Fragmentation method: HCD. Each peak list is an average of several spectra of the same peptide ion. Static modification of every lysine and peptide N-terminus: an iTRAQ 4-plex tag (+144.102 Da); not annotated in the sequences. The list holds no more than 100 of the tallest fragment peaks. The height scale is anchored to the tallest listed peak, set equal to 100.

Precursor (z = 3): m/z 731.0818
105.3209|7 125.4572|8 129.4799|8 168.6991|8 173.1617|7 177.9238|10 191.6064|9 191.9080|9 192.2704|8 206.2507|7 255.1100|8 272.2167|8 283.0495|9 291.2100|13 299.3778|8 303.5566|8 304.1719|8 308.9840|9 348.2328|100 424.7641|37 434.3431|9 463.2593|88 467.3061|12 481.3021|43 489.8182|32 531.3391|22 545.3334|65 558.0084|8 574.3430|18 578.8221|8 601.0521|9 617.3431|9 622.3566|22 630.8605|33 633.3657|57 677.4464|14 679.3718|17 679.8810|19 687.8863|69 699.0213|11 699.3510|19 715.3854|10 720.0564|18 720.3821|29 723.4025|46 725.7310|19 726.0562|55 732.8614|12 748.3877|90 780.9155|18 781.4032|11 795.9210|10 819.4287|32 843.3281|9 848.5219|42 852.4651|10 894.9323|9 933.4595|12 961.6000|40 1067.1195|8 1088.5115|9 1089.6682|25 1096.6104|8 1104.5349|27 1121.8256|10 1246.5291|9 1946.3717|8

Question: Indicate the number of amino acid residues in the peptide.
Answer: The peptide is 17 residues long.

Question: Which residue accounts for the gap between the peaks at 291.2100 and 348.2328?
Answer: The gap amounts to 57.0228; the matching residue is glycine (G) at residue mass 57.0215.

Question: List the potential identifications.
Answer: KLFGNLQGNNANGINGK (99%)

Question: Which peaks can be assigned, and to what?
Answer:
291.2100 → y1 +K
348.2328 → y2 +G
677.4464 → b3 +KLF
848.5219 → b5 +GN
424.7641 → b5 2+
961.6000 → b6 +L
481.3021 → b6 2+
1089.6682 → b7 +Q
545.3334 → b7 2+
630.8605 → b9 2+ +GN
687.8863 → b10 2+ +N
723.4025 → b11 2+ +A
622.3566 → b9-NH3 2+
679.3718 → b10-NH3 2+
679.8810 → b10-NH3 2+ isotope

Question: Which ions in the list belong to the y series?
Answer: y1 and y2.

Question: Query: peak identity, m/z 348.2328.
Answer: mz=348.2328; ion=y2; description=the last 2 residues (GK), charge 1+